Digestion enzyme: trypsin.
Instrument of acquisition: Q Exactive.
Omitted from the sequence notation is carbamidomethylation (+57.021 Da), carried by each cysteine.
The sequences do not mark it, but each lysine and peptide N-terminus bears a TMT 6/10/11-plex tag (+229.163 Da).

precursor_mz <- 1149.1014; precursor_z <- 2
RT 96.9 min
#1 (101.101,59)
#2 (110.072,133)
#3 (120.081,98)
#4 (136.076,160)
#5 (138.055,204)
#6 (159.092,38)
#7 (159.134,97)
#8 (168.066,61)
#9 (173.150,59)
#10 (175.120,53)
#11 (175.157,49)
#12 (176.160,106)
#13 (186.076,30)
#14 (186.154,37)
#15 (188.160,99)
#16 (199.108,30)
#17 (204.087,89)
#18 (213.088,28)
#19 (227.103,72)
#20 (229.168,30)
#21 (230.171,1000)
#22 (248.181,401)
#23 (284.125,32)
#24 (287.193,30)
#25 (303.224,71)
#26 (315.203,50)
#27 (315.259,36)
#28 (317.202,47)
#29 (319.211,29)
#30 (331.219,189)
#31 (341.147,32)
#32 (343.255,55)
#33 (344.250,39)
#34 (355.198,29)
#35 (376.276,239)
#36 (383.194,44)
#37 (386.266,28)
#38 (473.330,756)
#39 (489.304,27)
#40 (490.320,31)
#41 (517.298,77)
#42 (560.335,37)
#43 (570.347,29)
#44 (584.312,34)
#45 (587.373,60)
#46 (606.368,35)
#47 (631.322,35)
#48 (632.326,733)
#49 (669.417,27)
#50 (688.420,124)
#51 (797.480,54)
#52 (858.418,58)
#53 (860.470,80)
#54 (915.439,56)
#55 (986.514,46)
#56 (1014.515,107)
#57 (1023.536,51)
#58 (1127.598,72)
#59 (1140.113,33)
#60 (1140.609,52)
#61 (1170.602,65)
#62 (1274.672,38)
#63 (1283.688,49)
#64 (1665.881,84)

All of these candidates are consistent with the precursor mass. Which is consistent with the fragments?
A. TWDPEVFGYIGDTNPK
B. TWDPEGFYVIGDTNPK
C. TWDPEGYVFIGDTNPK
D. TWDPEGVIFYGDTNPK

Select D (TWDPEGVIFYGDTNPK). Matched b and y fragment ions: 10 for A, 11 for B, 11 for C and 17 for D.

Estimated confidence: 99%
Peak assignments:
imm. F 120.081
imm. Y 136.076
imm. W 159.092
int(PE-CO) 199.108
int(DP) 213.088
int(PE) 227.103
tag ion 230.171
int(PEG) 284.125
a1 303.224
b1 331.219
y1 376.276
int(PEGV) 383.194
y2 473.330
a2 489.304
b2 517.298
y3-NH3 570.347
y3 587.373
b3 632.326
y4 688.420
b5 858.418
y6 860.470
b6 915.439
a7 986.514
b7 1014.515
y7 1023.536
b8 1127.598
y8 1170.602
b9 1274.672
y9 1283.688
y13 1665.881